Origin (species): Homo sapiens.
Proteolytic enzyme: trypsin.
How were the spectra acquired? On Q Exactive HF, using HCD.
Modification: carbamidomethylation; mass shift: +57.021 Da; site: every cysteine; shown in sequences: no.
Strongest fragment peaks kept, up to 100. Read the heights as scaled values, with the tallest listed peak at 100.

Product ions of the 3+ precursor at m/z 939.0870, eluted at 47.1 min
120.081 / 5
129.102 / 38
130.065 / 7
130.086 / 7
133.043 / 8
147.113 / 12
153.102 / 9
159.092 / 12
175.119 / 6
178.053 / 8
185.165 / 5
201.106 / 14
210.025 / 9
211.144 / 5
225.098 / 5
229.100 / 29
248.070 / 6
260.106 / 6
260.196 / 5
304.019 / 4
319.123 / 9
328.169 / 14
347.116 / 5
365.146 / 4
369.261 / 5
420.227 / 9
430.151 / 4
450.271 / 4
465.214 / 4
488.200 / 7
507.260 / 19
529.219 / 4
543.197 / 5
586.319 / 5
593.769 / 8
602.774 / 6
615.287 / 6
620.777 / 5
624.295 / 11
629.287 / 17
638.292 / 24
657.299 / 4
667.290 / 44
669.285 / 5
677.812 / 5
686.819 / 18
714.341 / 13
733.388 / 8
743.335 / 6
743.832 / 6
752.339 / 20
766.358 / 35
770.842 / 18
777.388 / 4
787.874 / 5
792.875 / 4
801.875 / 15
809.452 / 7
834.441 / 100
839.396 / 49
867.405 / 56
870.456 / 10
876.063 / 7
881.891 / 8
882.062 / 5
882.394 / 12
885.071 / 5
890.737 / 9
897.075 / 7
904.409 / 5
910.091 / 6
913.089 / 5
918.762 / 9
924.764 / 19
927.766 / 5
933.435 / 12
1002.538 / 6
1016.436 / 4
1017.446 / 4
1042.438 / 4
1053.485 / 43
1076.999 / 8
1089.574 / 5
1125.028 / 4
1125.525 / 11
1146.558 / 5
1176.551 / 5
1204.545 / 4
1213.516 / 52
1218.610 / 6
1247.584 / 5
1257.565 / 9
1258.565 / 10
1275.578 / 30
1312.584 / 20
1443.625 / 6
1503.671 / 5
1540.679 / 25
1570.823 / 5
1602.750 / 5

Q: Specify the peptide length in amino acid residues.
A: 23 residues.

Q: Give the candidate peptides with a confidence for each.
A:
- KNETLFHSCSAPMVCWTVCSCLK | very high, 99%

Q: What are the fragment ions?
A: 120.081: F immonium; 129.102: y1-H2O; 130.086: y1-NH3; 133.043: C(cam) immonium; 147.113: y1; 159.092: W immonium; 201.106: internal-PM-CO; 225.098: internal-HS; 229.100: internal-PM; 248.070: internal-SC; 260.106: internal-VC; 260.196: y2; 319.123: internal-CW-CO; 328.169: internal-PMV; 347.116: internal-CW; 420.227: y3; 488.200: internal-PMVC; 507.260: y4; 586.319: b5; 593.769: b10-H2O²⁺; 602.774: b10²⁺; 629.287: b11-H2O²⁺; 638.292: b11²⁺; 667.290: y5; 677.812: b12-H2O²⁺; 686.819: b12²⁺; 733.388: b6; 743.335: b13-H2O²⁺; 743.832: b13-NH3²⁺; 752.339: b13²⁺; 766.358: y6; 770.842: y12²⁺; 792.875: b14-H2O²⁺; 801.875: b14²⁺; 867.405: y7; 881.891: b15²⁺; 882.394: b15²⁺ isotope; 1053.485: y8; 1176.551: a10; 1204.545: b10; 1213.516: y9; 1247.584: a11; 1257.565: b11-H2O; 1258.565: b11-H2O isotope; 1275.578: b11; 1312.584: y10; 1443.625: y11; 1503.671: b13; 1540.679: y12; 1602.750: b14

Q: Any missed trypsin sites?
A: Yes, 1: after K1.